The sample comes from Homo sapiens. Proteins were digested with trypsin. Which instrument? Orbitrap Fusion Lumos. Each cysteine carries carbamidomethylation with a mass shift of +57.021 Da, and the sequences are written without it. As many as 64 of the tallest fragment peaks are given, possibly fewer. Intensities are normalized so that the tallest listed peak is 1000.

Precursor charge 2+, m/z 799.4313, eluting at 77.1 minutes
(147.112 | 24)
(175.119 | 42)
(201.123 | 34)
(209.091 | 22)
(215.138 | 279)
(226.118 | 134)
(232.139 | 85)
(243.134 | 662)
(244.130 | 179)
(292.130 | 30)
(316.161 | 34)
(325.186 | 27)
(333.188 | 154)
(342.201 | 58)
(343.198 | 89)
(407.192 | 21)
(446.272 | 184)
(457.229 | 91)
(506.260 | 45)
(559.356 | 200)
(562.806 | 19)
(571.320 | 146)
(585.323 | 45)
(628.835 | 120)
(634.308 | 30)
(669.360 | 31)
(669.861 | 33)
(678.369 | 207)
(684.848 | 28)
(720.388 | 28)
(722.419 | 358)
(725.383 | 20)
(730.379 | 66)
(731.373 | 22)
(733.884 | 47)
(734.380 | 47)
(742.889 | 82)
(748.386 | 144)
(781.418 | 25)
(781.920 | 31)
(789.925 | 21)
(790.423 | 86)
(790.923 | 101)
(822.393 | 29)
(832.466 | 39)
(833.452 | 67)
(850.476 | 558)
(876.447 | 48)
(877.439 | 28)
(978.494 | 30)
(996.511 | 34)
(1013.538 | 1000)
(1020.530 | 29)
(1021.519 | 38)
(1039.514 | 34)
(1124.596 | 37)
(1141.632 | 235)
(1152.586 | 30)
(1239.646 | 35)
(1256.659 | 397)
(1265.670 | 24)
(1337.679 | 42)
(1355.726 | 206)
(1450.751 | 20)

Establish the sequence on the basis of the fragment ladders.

Precursor m/z 799.4313, charge 2+, neutral mass 1596.848 Da.

y series from the C-terminal end, starting value H2O + H+ (19.018):
y1 175.119: +156.101 = R
y2 232.139: +57.020 = G
y3 333.188: +101.049 = T
y4 446.272: +113.084 = L/I
y5 559.356: +113.084 = L/I
y6 722.419: +163.063 = Y
y7 850.476: +128.057 = Q
y8 1013.538: +163.062 = Y
y9 1141.632: +128.094 = K
y10 1256.659: +115.027 = maybe D
y11 1355.726: +99.067 = V
From the end of the y ladder to the whole peptide (MH+): 242.13 = possibly E + L/I, or K + N

b ions: N-terminus first, starting mass one proton (1.007):
b2 243.134: +242.127 = possibly E + L/I, or K + N
b3 342.201: +99.067 = V
b4 457.229: +115.028 = maybe D
b5 585.323: +128.094 = K
b6 748.386: +163.063 = Y
b7 876.447: +128.061 = Q
b8 1039.514: +163.067 = Y
b9 1152.586: +113.072 = L/I
b10 1265.670: +113.084 = L/I
From the last b ion to the whole peptide (MH+ - H2O): 314.17 = possibly K + W

That gives [242.127 Da]V[115.028 Da]KYQYLLTGR; these steps do not settle the rest. Mass does not tell L from I, so L stands for either.

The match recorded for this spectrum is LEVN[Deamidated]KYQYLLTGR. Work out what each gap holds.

Gap 242.127 -> LE (242.127)
Gap 115.028 -> N[Deamidated] (115.027)
The whole peptide comes to 1596.851 Da, against 1596.848 measured.

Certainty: 99%
Fragment matches: 175.12: y1, 215.14: a2, 232.14: y2, 243.13: b2, 244.13: internal N[Deamidated]K, 292.13: internal YQ, 316.16: y3-NH3, 333.19: y3, 342.20: b3, 343.20: internal VN[Deamidated]K, 407.19: internal N[Deamidated]KY, 446.27: y4, 457.23: b4, 506.26: internal VN[Deamidated]KY, 559.36: y5, 562.81: y9-NH3²⁺, 571.32: y9²⁺, 585.32: b5, 628.84: y10²⁺, 669.36: y11-H2O²⁺, 669.86: y11-NH3²⁺, 678.37: y11²⁺, 720.39: a6, 722.42: y6, 730.38: b6-H2O, 733.88: y12-H2O²⁺, 734.38: y12-NH3²⁺, 742.89: y12²⁺, 748.39: b6, 790.42: prec-H2O²⁺, 790.92: prec-NH3²⁺, 832.47: y7-H2O, 833.45: y7-NH3, 850.48: y7, 876.45: b7, 996.51: y8-NH3, 1013.54: y8, 1039.51: b8, 1124.60: a9, 1141.63: y9, 1152.59: b9, 1239.65: y10-NH3, 1256.66: y10, 1265.67: b10, 1355.73: y11